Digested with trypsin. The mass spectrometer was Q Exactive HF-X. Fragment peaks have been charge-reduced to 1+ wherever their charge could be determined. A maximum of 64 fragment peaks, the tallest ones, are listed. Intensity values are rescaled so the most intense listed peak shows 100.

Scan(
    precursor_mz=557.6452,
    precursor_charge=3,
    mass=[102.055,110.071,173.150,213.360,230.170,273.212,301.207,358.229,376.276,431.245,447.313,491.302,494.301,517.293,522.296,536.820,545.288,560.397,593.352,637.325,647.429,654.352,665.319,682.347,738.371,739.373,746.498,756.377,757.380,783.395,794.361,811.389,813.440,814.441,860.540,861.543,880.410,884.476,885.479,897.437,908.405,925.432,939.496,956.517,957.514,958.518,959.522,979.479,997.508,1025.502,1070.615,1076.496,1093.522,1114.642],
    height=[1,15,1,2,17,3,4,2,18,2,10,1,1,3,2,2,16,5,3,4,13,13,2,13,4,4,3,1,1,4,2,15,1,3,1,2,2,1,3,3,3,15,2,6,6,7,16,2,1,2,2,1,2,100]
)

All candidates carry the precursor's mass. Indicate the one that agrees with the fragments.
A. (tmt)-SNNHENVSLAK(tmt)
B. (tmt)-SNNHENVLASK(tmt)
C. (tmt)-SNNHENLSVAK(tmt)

(A)

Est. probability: 99%
Labelled peaks: imm(E) (102.055), imm(H) (110.071), intact tag (230.170), y1 (376.276), b2 (431.245), y2 (447.313), a3 (517.293), b3 (545.288), y3 (560.397), y4 (647.429), a4 (654.352), b4-NH3 (665.319), b4 (682.347), y5 (746.498), a5 (783.395), b5-NH3 (794.361), b5 (811.389), y6 (860.540), a6 (897.437), b6-NH3 (908.405), b6 (925.432), b8-H2O (1093.522)